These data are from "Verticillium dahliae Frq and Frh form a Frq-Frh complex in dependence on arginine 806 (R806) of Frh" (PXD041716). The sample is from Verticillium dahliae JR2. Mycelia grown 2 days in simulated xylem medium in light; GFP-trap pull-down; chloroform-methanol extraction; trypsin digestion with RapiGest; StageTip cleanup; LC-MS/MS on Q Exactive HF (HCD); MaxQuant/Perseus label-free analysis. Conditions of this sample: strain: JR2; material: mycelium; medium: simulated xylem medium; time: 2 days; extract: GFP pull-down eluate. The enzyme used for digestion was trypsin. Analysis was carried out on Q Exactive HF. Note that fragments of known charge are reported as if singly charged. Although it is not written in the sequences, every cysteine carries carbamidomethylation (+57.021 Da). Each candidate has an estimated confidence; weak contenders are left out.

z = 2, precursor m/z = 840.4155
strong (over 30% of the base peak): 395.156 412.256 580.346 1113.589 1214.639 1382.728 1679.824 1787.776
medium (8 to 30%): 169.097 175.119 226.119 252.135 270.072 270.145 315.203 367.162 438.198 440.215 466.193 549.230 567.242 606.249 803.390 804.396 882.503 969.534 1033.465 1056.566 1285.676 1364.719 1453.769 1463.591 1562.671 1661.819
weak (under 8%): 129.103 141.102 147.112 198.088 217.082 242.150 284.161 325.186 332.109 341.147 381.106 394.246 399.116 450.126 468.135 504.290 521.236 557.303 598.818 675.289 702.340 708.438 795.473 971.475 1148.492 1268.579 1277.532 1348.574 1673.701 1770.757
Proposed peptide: [-17.0265]-QDAPATGSSSSKPAPPAK - confident, 99%
Modifications: cyclisation to pyroglutamate on the N-terminus | Formula: C71H114N20O27 | Calculated mass: 1678.8162 Da | Mass error: +0.1 ppm | Backbone bonds with an ion: 14 of 17 | Precursor neutral mass: 1678.816 Da | Order taken from the database: Q1-D2, P13-A14, P16-A17
Peak assignments: [(129.103, "y1-H2O+"), (141.102, "int(AP-CO)"), (147.112, "y1+"), (169.097, "int(AP)"), (252.135, "int(PAT-H2O)"), (270.145, "int(PAT)"), (315.203, "y3+"), (367.162, "a4+"), (394.246, "y4-H2O+"), (395.156, "b4+"), (412.256, "y4+"), (438.198, "a5+"), (466.193, "b5+"), (549.230, "b6-H2O+"), (557.303, "y12++"), (567.242, "b6+"), (580.346, "y6+"), (598.818, "y13-H2O++"), (606.249, "b7-H2O+"), (708.438, "y7+"), (795.473, "y8+"), (882.503, "y9+"), (969.534, "y10+"), (1056.566, "y11+"), (1113.589, "y12+"), (1214.639, "y13+"), (1268.579, "b14+"), (1285.676, "y14+"), (1364.719, "y15-H2O+"), (1382.728, "y15+"), (1453.769, "y16+"), (1679.824, "prec+")]